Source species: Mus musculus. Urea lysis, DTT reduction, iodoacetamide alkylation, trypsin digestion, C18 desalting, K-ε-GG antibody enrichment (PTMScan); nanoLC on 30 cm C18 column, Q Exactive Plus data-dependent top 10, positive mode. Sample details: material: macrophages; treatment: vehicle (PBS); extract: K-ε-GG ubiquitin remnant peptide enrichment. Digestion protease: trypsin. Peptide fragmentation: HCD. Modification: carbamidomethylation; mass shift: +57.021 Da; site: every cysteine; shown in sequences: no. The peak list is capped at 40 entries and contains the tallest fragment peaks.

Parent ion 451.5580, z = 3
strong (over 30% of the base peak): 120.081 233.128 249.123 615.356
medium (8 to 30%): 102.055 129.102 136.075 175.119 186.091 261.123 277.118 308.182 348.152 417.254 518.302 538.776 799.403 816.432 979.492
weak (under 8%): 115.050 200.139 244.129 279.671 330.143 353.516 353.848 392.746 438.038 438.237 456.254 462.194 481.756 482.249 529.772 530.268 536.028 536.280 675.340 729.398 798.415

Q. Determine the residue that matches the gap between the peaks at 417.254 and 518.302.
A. Taking the difference yields 101.048, in agreement with threonine (T), residue mass 101.048.

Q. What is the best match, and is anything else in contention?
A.
  FEPYSNPTK[+114.0429]R | very high, 99%

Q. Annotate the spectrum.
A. imm. E at 102.06 | imm. F at 120.08 | imm. Y at 136.08 | y1 at 175.12 | internal-PY-CO at 233.13 | a2 at 249.12 | internal-PY at 261.12 | b2 at 277.12 | y4^2 at 308.18 | internal-PYS-H2O at 330.14 | internal-PYS at 348.15 | y2 at 417.25 | internal-PYSN at 462.19 | y3 at 518.30 | y8-H2O^2 at 529.77 | y8-NH3^2 at 530.27 | y8^2 at 538.78 | y4 at 615.36 | y5 at 729.40 | y6-H2O at 798.42 | y6-NH3 at 799.40 | y6 at 816.43 | y7 at 979.49

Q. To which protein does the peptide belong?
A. Heterogeneous nuclear ribonucleoprotein M (Hnrnpm, Q9D0E1), residues 60 to 69.

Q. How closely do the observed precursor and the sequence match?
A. Taking 451.5580 as the calculated m/z, the error equals +0.1 ppm.

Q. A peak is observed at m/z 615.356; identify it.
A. The peak at m/z 615.356 comes from y4, that is, the last 4 residues (PTKR), charge 1+.